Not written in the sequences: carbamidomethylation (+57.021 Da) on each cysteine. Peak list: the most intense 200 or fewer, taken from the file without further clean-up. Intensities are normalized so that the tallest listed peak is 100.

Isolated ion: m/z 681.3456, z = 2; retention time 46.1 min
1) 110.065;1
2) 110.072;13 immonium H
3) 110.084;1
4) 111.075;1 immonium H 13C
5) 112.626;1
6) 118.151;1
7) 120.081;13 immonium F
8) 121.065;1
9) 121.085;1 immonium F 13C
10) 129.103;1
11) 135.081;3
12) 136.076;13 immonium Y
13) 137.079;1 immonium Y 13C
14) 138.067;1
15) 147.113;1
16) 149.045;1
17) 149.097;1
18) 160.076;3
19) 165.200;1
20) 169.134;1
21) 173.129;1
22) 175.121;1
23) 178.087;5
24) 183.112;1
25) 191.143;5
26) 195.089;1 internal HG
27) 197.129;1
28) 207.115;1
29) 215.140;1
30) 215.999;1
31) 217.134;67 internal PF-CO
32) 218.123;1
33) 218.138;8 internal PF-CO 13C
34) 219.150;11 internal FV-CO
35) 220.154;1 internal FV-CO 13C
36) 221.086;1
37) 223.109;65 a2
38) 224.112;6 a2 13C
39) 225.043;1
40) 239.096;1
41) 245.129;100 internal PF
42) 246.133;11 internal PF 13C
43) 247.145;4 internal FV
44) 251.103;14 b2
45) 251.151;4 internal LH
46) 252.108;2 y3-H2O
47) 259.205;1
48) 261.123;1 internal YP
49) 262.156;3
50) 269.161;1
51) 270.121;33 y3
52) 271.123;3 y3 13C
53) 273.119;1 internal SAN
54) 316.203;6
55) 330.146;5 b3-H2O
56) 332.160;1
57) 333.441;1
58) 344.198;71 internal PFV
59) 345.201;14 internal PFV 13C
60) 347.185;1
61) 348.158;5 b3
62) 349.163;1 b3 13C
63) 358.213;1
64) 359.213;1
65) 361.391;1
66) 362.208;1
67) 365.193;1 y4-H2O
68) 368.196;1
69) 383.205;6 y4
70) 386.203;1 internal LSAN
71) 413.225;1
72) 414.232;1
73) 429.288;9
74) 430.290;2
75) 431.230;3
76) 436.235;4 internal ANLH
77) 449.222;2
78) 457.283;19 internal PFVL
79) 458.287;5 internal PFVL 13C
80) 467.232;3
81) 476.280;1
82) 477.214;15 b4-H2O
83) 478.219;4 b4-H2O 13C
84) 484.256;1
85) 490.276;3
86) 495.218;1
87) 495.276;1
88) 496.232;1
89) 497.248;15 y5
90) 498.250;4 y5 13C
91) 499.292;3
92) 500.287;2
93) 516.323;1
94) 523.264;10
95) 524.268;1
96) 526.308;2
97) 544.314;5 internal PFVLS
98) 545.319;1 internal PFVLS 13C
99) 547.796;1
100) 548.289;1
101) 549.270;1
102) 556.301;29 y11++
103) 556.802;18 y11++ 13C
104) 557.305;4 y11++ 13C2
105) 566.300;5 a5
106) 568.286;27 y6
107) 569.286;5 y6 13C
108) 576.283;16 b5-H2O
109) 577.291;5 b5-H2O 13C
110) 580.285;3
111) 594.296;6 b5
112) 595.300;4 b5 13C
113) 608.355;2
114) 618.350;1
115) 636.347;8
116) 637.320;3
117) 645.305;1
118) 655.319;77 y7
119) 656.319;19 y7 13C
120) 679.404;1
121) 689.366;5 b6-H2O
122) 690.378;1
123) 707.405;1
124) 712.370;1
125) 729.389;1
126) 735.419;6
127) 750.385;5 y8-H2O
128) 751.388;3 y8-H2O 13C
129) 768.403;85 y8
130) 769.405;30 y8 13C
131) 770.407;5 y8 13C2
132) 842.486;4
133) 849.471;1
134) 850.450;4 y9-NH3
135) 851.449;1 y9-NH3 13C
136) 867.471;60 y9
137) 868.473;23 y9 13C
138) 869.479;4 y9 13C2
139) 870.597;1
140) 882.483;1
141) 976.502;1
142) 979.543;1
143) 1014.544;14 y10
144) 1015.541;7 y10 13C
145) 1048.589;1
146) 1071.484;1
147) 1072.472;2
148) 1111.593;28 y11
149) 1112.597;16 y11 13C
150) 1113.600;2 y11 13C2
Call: SYPFVLSANLHGG [firm]
Calculated mass: 1360.6776 Da
Source protein: Carboxypeptidase D (CPD, O75976)
Location: 661-673
Organism: Homo sapiens
Observed mass: 1360.677 Da
Residues whose order the peaks leave open: S1-Y2, H11-G13

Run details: The specimen is from Homo sapiens. Fragmentation technique: HCD.